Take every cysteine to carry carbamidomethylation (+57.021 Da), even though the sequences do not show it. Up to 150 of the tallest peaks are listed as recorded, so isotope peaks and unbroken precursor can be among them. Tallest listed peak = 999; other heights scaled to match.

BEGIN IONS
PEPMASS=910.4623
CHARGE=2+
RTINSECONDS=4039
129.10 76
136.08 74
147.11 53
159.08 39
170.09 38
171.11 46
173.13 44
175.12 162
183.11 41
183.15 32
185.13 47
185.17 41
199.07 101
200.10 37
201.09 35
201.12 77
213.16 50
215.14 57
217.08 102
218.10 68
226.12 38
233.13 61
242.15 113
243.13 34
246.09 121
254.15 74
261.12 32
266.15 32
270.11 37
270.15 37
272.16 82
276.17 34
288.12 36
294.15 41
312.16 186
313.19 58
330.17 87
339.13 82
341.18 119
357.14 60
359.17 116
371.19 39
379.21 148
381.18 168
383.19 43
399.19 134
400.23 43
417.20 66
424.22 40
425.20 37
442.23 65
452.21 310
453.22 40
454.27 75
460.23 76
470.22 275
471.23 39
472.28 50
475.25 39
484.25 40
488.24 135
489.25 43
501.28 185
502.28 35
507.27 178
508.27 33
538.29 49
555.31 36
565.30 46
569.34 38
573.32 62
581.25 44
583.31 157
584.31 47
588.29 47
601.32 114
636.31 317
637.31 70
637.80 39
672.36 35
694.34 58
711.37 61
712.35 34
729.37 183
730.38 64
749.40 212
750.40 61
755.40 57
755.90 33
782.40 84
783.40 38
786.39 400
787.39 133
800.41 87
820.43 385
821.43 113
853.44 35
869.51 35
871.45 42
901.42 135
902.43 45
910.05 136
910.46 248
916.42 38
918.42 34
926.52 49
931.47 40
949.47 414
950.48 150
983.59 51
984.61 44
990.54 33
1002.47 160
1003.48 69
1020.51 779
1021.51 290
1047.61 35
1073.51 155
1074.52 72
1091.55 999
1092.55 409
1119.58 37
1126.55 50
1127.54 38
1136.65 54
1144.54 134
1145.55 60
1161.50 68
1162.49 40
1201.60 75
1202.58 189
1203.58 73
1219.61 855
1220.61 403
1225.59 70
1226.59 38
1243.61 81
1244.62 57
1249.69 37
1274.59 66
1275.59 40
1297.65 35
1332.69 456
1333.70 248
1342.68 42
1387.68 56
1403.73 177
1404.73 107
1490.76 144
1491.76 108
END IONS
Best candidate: ESLSALQAAEAIEQGFR
Est. probability: 0.99
Other candidates: none
Cleavages seen: 14 of 16 | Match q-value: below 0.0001 | Source protein: Glycerate kinase (GPY51_18930, A0A6L9JPS3) | Residues: 12-28
Annotated peaks: 1091.55 [y10+]; 1219.61 [y11+]; 1020.51 [y9+]; 1332.69 [y12+]; 949.47 [y8+]; 1092.55 [y10+ M+1]; 1220.61 [y11+ M+1]; 820.43 [y7+]; 636.31 [y5+]; 1021.51 [y9+ M+1]; 470.22 [b5-H2O+]; 1333.70 [y12+ M+1]; 910.46 [parent++]; 749.40 [y6+]; 1202.58 [y11-NH3+]; 312.16 [b3-H2O+]; 729.37 [b7+]; 507.27 [y4+]; 1403.73 [y13+]; 175.12 [y1+]; 583.31 [b6-H2O+]; 950.48 [y8+ M+1]; 379.21 [y3+]; 1490.76 [y14+]; 488.24 [b5+]; 399.19 [b4-H2O+]; 601.32 [b6+]; 242.15 [internal LQ]; 821.43 [y7+ M+1]; 1491.76 [y14+ M+1]; 1404.73 [y13+ M+1]; 217.08 [b2+]; 199.07 [b2-H2O+]; 330.17 [b3+]; 800.41 [b8+]; 782.40 [b8-H2O+]; 272.16 [internal LSA]; 201.12 [internal SL]; 1201.60 [y11-H2O+]; 254.15 [internal LSA-H2O]; 1203.58 [y11-NH3+ M+1]; 637.31 [y5+ M+1]; 417.20 [b4+]; 442.23 [internal AIEQ]; 730.38 [b7+ M+1]; 573.32 [a6+]; 750.40 [y6+ M+1]; 711.37 [b7-H2O+]; 313.19 [internal ALQ]; 215.14 [internal IE-CO]; 584.31 [b6-H2O+ M+1]; 185.13 [internal AL]; 173.13 [internal SL-CO]; 489.25 [b5+ M+1]; 871.45 [b9+]; 183.11 [internal SL-H2O]; 371.19 [internal IEQ]; 471.23 [b5-H2O+ M+1]; 159.08 [internal SA]; 783.40 [b8-H2O+ M+1]; 200.10 [internal QA]; 201.09 [internal AE]; 853.44 [b9-H2O+]; 243.13 [internal IE]; 712.35 [b7-NH3+]; 508.27 [y4+ M+1]

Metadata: The sample was obtained from Photorhabdus laumondii. For digestion, trypsin was used. Data were collected on Q Exactive.